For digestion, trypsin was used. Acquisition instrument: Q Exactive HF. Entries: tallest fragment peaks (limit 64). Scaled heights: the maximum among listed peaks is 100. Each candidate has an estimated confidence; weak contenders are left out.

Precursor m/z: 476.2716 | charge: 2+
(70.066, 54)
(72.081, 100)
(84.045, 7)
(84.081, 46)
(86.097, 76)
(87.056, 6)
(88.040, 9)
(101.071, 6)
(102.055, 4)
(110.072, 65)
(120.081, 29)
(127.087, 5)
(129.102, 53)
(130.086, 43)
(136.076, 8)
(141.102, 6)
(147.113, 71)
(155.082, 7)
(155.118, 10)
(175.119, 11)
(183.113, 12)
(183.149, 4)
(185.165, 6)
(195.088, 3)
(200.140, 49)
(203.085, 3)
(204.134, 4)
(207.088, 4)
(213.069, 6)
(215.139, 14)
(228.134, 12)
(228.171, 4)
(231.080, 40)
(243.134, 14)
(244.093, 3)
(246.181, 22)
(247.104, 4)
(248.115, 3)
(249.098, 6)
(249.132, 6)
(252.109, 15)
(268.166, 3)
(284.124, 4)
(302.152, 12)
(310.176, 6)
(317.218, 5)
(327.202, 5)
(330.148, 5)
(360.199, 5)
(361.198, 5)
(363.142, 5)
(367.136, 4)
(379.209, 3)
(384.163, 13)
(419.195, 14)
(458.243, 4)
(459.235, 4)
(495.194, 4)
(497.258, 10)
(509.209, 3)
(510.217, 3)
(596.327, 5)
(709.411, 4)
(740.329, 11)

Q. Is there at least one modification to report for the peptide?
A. No.

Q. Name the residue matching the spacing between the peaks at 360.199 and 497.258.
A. Peak-to-peak difference 137.059; matches histidine (H), residue mass 137.059.

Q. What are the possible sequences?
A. LELVHNAR [very high, 98%]

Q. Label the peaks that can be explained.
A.
ion	m/z
V immonium	72.08
L/I immonium	86.10
H immonium	110.07
b2	243.13
a2	215.14
y1	175.12
y4	497.26
E-H2O immonium	84.05
N immonium	87.06
y4²⁺	249.13
y5	596.33
y3	360.20
y6	709.41
E immonium	102.06

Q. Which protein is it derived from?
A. DegV domain-containing protein SAV1425 (SAV1425, P67370), residues 195 to 202.

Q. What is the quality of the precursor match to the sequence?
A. The m/z should be 476.2722 in theory, so the error is -1.2 ppm.

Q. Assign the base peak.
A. The annotation at m/z 72.081 is V immonium, which stands for the immonium ion of valine.